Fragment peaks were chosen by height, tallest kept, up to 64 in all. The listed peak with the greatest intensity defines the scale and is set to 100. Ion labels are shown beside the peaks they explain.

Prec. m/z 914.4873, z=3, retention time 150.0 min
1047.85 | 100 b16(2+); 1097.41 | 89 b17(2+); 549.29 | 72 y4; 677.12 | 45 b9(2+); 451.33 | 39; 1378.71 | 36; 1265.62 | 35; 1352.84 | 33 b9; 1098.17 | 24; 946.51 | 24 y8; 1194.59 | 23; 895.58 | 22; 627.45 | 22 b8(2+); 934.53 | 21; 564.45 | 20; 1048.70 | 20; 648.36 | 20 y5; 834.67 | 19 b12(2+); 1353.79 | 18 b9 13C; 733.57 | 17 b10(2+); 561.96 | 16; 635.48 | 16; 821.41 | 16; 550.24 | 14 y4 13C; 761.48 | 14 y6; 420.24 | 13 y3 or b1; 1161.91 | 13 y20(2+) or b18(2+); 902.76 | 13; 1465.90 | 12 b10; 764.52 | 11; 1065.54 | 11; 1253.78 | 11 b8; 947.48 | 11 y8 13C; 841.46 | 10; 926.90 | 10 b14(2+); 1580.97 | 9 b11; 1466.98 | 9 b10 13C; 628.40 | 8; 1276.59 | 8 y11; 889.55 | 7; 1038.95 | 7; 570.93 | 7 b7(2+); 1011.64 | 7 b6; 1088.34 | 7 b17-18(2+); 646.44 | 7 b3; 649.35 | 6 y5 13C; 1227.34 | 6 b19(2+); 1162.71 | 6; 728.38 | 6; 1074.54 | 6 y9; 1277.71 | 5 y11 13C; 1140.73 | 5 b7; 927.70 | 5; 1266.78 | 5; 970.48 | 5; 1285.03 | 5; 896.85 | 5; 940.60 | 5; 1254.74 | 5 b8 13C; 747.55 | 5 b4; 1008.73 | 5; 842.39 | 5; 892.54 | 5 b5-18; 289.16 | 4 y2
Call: [TMTpro]-DILTYTELVLDSQGQLVEMNR
P(correct): 0.99
Other contenders: n/a
PTMs: a TMTpro tag on the N-terminus
Formula: C113[13C]7H198N28[15N]2O40S
Mass error: +4.5 ppm
Explained intensity: 62%
Bond coverage: 15 of 20
Protein match: Acetyl-CoA carboxylase 2 (ACACB, O00763)
Residues: 1741-1761
Protein's organism: Homo sapiens
Residues the ladder does not order: D1-L3, Y5-T6, E18-M19, N20-R21

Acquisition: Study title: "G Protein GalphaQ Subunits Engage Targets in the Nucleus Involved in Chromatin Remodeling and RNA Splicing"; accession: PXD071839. In terms of species, the sample is from Homo sapiens. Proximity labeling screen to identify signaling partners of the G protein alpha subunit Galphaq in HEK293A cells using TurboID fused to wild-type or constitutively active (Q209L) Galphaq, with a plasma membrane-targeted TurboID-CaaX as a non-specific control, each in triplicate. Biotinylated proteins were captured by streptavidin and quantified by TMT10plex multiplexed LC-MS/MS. Conditions of this sample: strain: HEK293A; material: cells; extract: streptavidin pulldown of biotinylated proteins; multiplexed conditions: Galphaq(Q209L)-TurboID, Galphaq(wild type)-TurboID, TurboID-CaaX control. The proteins underwent trypsin digestion. Run on Orbitrap Fusion, fragmented with CID. Expect fragment mass errors of up to 0.5 m/z.